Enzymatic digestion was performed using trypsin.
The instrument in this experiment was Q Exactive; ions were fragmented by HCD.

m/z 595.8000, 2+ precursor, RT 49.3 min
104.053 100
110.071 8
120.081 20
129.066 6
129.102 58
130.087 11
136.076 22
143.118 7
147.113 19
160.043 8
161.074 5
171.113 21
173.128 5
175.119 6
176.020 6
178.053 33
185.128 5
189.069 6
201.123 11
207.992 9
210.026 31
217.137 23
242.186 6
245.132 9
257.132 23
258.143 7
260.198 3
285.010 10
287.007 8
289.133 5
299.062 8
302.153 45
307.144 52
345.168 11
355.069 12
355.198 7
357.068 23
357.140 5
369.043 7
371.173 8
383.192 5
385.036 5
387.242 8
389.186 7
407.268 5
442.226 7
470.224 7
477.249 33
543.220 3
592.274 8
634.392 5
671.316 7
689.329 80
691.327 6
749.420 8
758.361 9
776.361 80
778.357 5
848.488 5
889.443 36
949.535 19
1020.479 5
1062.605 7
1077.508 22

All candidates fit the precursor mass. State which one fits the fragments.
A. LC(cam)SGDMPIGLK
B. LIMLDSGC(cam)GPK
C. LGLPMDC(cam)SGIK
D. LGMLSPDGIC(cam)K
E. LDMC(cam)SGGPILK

It's D: LGMLSPDGIC(cam)K. Matches among the b and y ions: 3 for A, 2 for B, 5 for C, 12 for D and 3 for E.

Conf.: 0.99
Interpreted peaks: {"imm. M": 104.053, "y1-H2O": 129.102, "y1-NH3": 130.087, "a2": 143.118, "y1": 147.113, "GM-CO internal": 161.074, "b2": 171.113, "LS-CO internal": 173.128, "GM internal": 189.069, "LS internal": 201.123, "ML-CO internal": 217.137, "ML internal": 245.132, "y2-H2O": 289.133, "b3": 302.153, "y2": 307.144, "y6++": 345.168, "SPDG internal": 357.140, "PDGI internal": 383.192, "GMLS internal": 389.186, "y4": 477.249, "PDGIC(cam) internal": 543.220, "y5": 592.274, "y6-H2O": 671.316, "y6": 689.329, "y7": 776.361, "y8": 889.443, "y9": 1020.479, "y10": 1077.508}
Likely also present: KLTVDVQFLK (2+), giving b2 242.186, y2 260.198, y3 407.268, y5 634.392, y6 749.420, y7 848.488, y8 949.535